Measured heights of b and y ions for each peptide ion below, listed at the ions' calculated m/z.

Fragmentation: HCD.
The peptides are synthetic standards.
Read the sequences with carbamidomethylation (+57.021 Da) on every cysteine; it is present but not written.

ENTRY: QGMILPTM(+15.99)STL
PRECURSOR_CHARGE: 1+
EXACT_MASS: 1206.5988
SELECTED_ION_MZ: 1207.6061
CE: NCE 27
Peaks
317.128(44) b3
430.212(62) b4
467.217(23) y4
543.296(36) b5
568.265(26) y5
665.317(1000) y6
741.396(21) b7
778.401(162) y7
888.432(25) b8

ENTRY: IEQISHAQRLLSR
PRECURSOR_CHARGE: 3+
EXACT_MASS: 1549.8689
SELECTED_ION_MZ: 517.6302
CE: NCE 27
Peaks
175.119(15) y1
243.134(176) b2
262.151(4) y2
322.714(5) y5++
371.193(104) b3
386.743(11) y6++
422.262(32) y7++
484.277(11) b4
490.791(75) y8++
532.286(6) b9++
534.307(350) y9++
571.309(7) b5
588.828(6) b10++
590.849(383) y10++
654.878(1000) y11++
719.400(545) y12++
779.405(4) b7

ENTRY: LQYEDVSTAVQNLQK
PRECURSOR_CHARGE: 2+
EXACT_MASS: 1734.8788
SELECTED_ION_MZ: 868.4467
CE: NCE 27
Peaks
147.113(150) y1
242.150(760) b2
405.213(147) b3
502.298(189) y4
630.357(225) y5
649.283(161) b5
729.425(219) y6
748.351(200) b6
800.462(235) y7
901.510(291) y8
988.542(1000) y9
1087.611(271) y10
1202.638(271) y11
1331.680(215) y12
1494.743(602) y13

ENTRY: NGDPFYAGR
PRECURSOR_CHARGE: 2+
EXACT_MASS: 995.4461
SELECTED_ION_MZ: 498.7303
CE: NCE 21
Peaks
172.072(341) b2
175.119(3) y1
232.140(29) y2
287.099(365) b3
303.178(59) y3
355.685(373) y6++
384.151(11) b4
413.198(48) y7++
441.709(3) y8++
466.241(66) y4
531.220(10) b5
613.309(55) y5
694.283(13) b6
710.362(1000) y6
765.320(7) b7
825.389(72) y7
882.410(30) y8

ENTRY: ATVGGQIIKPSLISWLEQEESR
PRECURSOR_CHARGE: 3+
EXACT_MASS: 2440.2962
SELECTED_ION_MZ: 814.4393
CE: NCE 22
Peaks
173.092(69) b2
175.119(68) y1
262.151(144) y2
329.182(91) b4
391.194(128) y3
445.714(91) y7++
514.262(107) b6
520.236(190) y4
538.754(199) y8++
582.270(208) y9++
583.351(107) b12++
627.346(154) b7
638.812(80) y10++
639.893(193) b13++
648.295(301) y5
683.409(185) b14++
740.430(255) b8
776.448(171) b15++
777.337(1000) y6
787.396(192) y13++
832.990(190) b16++
851.444(149) y14++
868.525(95) b9
890.421(527) y7
897.512(105) b17++
907.986(255) y15++
961.541(75) b18++
964.528(199) y16++
1026.062(57) b19++
1028.557(96) y17++
1057.068(126) y18++
1076.501(274) y8
1085.579(403) y19++
1090.583(122) b20++
1135.113(128) y20++
1163.533(424) y9
1165.694(93) b12
1276.617(67) y10
1278.778(152) b13
1365.810(77) b14

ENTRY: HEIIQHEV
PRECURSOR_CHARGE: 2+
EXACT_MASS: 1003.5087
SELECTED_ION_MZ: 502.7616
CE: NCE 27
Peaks
118.086(6) y1
247.129(36) y2
267.109(352) b2
311.171(6) b5++
379.701(419) b6++
380.193(221) b3
384.188(158) y3
444.222(1000) b7++
493.277(73) b4
512.246(47) y4
621.336(376) b5
625.330(65) y5
738.414(226) y6
758.394(111) b6
867.457(165) y7

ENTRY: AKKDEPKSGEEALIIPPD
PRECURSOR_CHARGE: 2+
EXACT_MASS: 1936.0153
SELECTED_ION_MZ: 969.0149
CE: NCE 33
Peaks
200.139(10) b2
231.098(356) y2
328.150(1000) y3
441.234(18) y4
443.261(7) b4
572.304(27) b5
600.299(13) b11++
635.817(44) b12++
669.357(5) b6
683.367(20) y13++
692.359(140) b13++
748.901(88) b14++
797.452(30) b7
805.443(22) b15++
853.970(7) b16++
884.484(6) b8
941.505(7) b9
1070.548(9) b10
1199.590(11) b11
1270.627(20) b12
1365.726(8) y13
1383.711(39) b13
1496.796(78) b14
1609.880(180) b15

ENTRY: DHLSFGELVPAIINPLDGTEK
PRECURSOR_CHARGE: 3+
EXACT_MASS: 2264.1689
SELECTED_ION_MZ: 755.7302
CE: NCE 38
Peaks
147.113(67) y1
253.093(510) b2
276.155(49) y2
366.177(528) b3
377.203(34) y3
380.198(54) y7++
434.225(333) y4
437.219(17) y8++
450.217(23) b8++
453.209(238) b4
499.751(25) b9++
549.251(230) y5
600.278(80) b5
634.348(88) y12++
657.299(204) b6
662.336(90) y6
759.388(1000) y7
786.342(975) b7
873.431(470) y8
899.426(640) b8
986.515(325) y9
998.494(340) b9
1099.599(141) y10
1166.584(36) b11
1170.636(69) y11
1267.689(261) y12

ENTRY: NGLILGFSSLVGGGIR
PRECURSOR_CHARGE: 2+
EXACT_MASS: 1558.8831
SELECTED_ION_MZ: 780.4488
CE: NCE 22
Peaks
172.072(47) b2
175.119(26) y1
285.156(708) b3
345.224(28) y3
398.240(591) b4
402.246(62) y4
459.267(232) y5
511.324(253) b5
558.336(139) y6
568.345(78) b6
581.833(42) y12++
638.375(109) y13++
671.420(82) y7
694.917(45) y14++
715.414(104) b7
758.452(172) y8
802.446(61) b8
845.484(379) y9
889.478(18) b9
992.552(259) y10
1002.562(29) b10
1049.574(1000) y11
1101.630(114) b11
1158.652(30) b12
1162.658(906) y12
1272.695(17) b14
1275.742(329) y13
1385.779(19) b15

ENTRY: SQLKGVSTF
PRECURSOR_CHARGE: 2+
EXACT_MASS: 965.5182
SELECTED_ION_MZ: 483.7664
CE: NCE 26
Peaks
166.086(1000) y1
216.098(601) b2
267.134(339) y2
329.182(108) b3
354.166(95) y3
401.227(40) b8++
440.250(52) y8++
510.256(27) y5
514.298(41) b5
613.367(318) b6
638.351(227) y6
700.399(301) b7
751.435(791) y7
801.446(454) b8

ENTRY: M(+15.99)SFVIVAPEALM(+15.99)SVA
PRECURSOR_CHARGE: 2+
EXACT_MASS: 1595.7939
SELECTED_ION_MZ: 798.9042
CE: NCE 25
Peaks
235.075(353) b2
382.143(412) b3
481.212(627) b4
594.296(598) b5
693.364(893) b6
764.401(995) b7
833.407(1000) y8
904.444(533) y9
1061.534(254) b10
1174.618(302) b11

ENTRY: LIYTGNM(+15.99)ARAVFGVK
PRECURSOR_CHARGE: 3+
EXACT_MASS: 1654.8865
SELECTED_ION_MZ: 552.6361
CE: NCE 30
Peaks
147.113(88) y1
227.175(170) b2
246.181(9) y2
303.203(37) y3
450.271(37) y4
554.800(13) y10++
583.311(146) y11++
633.835(285) y12++
715.366(1000) y13++
771.909(81) y14++
1165.615(7) y11

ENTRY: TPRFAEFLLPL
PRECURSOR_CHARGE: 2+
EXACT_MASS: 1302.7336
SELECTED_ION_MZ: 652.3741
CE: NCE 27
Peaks
132.102(2) y1
229.155(1000) y2
342.239(47) y3
351.682(2) b6++
355.209(3) b3
425.216(22) b7++
481.758(49) b8++
538.300(15) b9++
586.827(5) b10++
702.357(23) b6
849.425(68) b7
962.509(210) b8
1075.594(873) b9

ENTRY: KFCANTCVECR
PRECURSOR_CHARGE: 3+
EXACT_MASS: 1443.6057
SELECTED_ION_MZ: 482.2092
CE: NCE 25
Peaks
175.119(44) y1
232.600(28) y3++
276.171(29) b2
282.134(93) y4++
311.144(56) b5++
335.150(222) y2
361.668(354) b6++
362.149(125) y5++
412.673(138) y6++
436.201(80) b3
441.683(28) b7++
464.192(1000) y3
469.695(8) y7++
491.218(10) b8++
505.213(9) y8++
507.238(80) b4
563.261(964) y4
585.228(14) y9++
621.281(190) b5
722.329(159) b6
723.291(293) y5
824.339(56) y6
882.360(120) b7
981.428(13) b8